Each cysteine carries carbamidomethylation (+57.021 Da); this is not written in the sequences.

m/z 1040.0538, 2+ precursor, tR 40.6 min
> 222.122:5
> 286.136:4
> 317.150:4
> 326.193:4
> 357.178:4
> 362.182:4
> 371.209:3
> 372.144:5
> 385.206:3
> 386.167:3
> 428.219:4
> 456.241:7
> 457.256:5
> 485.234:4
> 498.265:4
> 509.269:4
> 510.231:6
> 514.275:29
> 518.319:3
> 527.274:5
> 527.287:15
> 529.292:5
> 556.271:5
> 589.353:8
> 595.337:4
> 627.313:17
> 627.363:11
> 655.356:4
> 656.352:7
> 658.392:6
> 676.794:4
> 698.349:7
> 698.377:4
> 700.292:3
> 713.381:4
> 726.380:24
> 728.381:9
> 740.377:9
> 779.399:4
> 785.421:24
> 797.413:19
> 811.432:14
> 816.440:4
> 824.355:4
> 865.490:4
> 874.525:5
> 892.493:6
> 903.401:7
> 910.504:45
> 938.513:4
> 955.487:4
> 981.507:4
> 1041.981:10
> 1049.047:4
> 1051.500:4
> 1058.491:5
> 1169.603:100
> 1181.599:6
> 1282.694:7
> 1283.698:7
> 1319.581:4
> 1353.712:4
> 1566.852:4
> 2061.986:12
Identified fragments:
457.26,y4
514.28,y5
627.36,y6
785.42,y8
1169.60,y11
1282.69,y12
1353.71,y13
385.21,b4
456.24,b5
527.29,b6
726.38,b8
797.41,b9
910.50,b10
981.51,y20-H2O++
509.27,b6-H2O
779.40,b9-H2O
892.49,b10-H2O
357.18,internal AVDA
386.17,internal DAAQ
1283.70,y12 isotope
Interpretation: VAVDAAQAALPTWSALGPNAR
Posterior probability: 99%
Other contenders: none close
Modified residues: none
Share of listed intensity explained: 58%
Source protein: Aldehyde dehydrogenase (CCNA_02485, A0A0H3C9W8)
Residues: 32-52
Organism: Caulobacter vibrioides
Residues whose order the peaks leave open: V1-D4, Q7-A8, P11-W13, S14-A15, P18-R21

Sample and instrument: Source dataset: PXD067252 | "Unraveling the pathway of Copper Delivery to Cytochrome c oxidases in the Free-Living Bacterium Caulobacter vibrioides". Organism of origin: Caulobacter vibrioides NA1000. Conditions of this sample: strain: NA1000; material: whole cells. Proteins were proteolysed with trypsin. The instrument was timsTOF Pro.